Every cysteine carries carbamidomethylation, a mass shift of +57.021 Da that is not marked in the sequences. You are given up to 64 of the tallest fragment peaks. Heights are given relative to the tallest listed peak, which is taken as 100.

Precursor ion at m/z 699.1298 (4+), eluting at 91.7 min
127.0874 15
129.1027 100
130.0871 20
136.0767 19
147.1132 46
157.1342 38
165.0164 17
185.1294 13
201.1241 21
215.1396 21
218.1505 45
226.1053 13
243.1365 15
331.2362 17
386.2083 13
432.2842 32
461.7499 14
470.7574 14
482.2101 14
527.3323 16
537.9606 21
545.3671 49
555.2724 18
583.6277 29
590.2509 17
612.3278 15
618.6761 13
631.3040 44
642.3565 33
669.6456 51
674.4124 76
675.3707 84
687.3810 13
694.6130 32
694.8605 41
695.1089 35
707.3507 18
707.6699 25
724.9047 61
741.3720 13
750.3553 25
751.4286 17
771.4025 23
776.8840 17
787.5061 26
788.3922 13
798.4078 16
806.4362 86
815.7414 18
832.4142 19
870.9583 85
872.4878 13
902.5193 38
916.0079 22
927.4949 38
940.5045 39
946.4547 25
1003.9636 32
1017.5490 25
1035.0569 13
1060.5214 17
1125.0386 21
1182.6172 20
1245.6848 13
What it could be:
  GGRQVNLGSALEYVSKNIFTRPSGSR, probable
Mass error: +7.8 ppm
Explained intensity: 38%
Bonds covered: 10 of 25
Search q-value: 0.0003
Neutral mass: 2792.490 Da
Stretches of unproven order: G1-R3, Q4-N6, G8-S9, S15-F19, T20-R26
Assignments:
- 806.4362: y14²⁺
- 870.9583: y15²⁺
- 675.3707: y12²⁺
- 724.9047: y13²⁺
- 694.8605: prec-NH3⁴⁺
- 940.5045: b10
- 927.4949: y16²⁺
- 695.1089: prec-NH3⁴⁺ isotope
- 642.3565: y17³⁺
- 694.6130: prec-H2O⁴⁺
- 1017.5490: b19²⁺
- 537.9606: y14³⁺
- 1182.6172: b12
- 136.0767: b3²⁺
- 612.3278: b6
- 470.7574: b10²⁺
- 461.7499: b10-H2O²⁺
- 1035.0569: y19²⁺
- 1245.6848: y11-NH3
- 618.6761: y16³⁺

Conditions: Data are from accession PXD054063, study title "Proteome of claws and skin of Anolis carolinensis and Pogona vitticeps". The study covers Anolis carolinensis and Pogona vitticeps. Experimental condition: material: back skin. For digestion, trypsin was used. The instrument was Orbitrap Exploris 480, and the fragmentation method was HCD.